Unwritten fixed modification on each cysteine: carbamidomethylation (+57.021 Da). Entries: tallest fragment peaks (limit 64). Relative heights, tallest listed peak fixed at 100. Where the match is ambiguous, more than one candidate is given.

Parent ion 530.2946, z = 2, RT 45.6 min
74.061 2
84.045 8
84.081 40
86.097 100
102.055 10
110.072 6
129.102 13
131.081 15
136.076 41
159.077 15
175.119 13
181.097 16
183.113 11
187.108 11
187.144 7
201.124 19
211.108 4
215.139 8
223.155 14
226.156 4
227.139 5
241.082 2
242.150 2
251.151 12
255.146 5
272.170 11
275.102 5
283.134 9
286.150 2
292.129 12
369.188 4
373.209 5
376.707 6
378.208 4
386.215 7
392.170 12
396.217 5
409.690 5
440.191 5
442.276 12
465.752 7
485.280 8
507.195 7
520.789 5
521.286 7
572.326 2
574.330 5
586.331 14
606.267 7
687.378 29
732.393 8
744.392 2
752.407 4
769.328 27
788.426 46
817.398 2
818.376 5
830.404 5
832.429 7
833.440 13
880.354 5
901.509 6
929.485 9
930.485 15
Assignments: 74.061 immonium T, 86.097 immonium L/I, 131.081 a2, 159.077 b2, 175.119 y1, 255.146 y2-NH3, 272.170 y2, 369.188 y3-NH3, 373.209 b4, 386.215 y3, 485.280 y4, 521.286 p-H2O++, 586.331 y5, 687.378 y6, 901.509 y8
Suggested sequence: SAITTTVNPR (prob. 99%)
Error: +2.5 ppm
Matched intensity: 33%
Backbone bonds with an ion: 7 of 9
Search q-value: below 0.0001
Source protein: Integrin beta-7 (Itgb7, P26011)
Location: 779-788
Protein's organism: Mus musculus
Observed mass: 1058.575 Da
Order not fixed by the main ion series: S1-A2, I3-T4

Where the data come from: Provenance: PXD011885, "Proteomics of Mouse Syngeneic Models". Source organism: Mus musculus. Experimental condition: strain: LLCsr; tumor type: lung cancer; extract: membrane-enriched fraction. Proteins were cut into peptides with trypsin. These are HCD spectra acquired on Q Exactive.